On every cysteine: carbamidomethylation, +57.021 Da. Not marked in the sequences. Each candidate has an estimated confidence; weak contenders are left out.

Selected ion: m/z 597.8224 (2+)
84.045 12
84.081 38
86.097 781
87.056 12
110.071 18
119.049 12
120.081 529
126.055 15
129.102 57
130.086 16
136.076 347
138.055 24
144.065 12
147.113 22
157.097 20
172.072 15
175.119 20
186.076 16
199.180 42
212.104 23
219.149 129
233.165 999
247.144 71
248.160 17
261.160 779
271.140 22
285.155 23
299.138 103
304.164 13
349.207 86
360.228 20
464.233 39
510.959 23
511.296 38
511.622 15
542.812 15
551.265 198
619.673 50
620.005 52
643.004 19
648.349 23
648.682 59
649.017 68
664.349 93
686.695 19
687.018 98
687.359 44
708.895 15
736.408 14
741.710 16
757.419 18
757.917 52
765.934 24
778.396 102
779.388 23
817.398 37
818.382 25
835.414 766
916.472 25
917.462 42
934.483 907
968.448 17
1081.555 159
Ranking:
* IFVGNLSDTTK	99%
Modified residues: none
Mass error: +0.9 ppm
Share of listed intensity explained: 82%
Cleavages seen: 10 of 10
Precursor neutral mass: 1193.630 Da
Fragment annotation:
  84.081 K-NH3 immonium
  86.097 L/I immonium
  87.056 N immonium
  120.081 F immonium
  129.102 y1-H2O
  130.086 y1-NH3
  147.113 y1
  157.097 int(VG)
  172.072 int(GN)
  219.149 int(FV-CO)
  233.165 a2
  247.144 int(FV)
  248.160 y2
  261.160 b2
  271.140 int(VGN)
  285.155 int(GNL)
  304.164 int(FVG)
  349.207 y3
  360.228 b3
  464.233 y4
  551.265 y5
  664.349 y6
  778.396 y7
  817.398 y8-H2O
  818.382 y8-NH3
  835.414 y8
  916.472 y9-H2O
  917.462 y9-NH3
  934.483 y9
  1081.555 y10

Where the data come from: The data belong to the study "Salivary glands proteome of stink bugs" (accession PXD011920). Sample details: material: salivary glands (mature females); extract: soluble protein, trypsin digest. The digestion used trypsin. Instrument used: Q Exactive Plus.